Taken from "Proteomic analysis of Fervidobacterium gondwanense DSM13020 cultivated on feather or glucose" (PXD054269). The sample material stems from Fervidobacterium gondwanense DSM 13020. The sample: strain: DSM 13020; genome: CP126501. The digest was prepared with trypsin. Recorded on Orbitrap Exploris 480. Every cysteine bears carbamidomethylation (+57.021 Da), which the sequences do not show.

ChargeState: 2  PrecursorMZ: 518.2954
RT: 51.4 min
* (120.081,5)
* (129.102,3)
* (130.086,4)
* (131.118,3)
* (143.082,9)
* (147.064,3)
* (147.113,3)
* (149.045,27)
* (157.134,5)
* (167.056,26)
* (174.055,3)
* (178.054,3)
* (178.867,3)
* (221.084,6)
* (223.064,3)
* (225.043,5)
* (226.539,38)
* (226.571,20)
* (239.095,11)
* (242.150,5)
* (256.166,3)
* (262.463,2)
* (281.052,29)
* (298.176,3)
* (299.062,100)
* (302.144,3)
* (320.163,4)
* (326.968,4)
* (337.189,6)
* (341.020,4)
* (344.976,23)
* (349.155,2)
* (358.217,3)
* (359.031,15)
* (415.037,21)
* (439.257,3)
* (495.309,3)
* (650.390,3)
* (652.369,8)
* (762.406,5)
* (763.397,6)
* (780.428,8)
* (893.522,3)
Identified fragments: y1 +K = 147.113, y2 +W[Trp->Kynurenin] = 337.189, y5 +TTI = 652.369, y6 +Q = 780.428, y7 +L = 893.522, b2 +AA = 143.082, b3 +L = 256.166, y1-H2O = 129.102, y1-NH3 = 130.086, y2-NH3 = 320.163, y6-H2O = 762.406, y6-NH3 = 763.397
Rank 1: AALQTTIW[Trp->Kynurenin]K [0.40]
Observed mass: 1034.576 Da